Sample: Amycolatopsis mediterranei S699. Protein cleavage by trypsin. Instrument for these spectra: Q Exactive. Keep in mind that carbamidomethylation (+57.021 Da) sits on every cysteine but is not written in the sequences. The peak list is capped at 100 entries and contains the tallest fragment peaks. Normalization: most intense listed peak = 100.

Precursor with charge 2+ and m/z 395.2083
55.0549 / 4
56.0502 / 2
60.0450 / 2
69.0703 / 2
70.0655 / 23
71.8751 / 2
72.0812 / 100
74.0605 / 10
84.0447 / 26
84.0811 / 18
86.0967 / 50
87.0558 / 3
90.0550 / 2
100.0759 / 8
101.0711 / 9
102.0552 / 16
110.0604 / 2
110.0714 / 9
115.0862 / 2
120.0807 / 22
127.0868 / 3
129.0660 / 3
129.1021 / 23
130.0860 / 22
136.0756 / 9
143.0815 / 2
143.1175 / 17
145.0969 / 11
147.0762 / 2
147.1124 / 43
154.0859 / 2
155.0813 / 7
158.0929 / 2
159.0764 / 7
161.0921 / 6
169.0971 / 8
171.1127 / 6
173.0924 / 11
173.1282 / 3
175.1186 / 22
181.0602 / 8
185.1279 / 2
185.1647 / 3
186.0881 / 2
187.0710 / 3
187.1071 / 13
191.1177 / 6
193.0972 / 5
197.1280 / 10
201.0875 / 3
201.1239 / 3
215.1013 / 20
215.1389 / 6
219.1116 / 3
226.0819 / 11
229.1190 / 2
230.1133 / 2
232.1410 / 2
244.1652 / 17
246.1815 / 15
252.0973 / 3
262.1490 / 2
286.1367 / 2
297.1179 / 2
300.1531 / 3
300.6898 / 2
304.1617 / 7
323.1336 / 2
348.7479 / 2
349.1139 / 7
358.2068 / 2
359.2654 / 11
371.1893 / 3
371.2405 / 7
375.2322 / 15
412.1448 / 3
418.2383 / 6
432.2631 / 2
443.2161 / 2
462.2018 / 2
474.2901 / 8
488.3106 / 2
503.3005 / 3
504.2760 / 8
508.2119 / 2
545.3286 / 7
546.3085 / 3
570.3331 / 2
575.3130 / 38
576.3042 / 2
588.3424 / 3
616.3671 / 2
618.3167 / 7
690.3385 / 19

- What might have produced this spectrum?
  VDAELSR
Reliability: very strong

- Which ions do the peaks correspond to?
  175.1186 y1
262.1490 y2
375.2322 y3
504.2760 y4
575.3130 y5
690.3385 y6
215.1013 b2
286.1367 b3
158.0929 y1-NH3
358.2068 y3-NH3
187.1071 a2
60.0450 imm S
72.0812 imm V
84.0447 imm E-H2O
86.0967 imm L/I
102.0552 imm E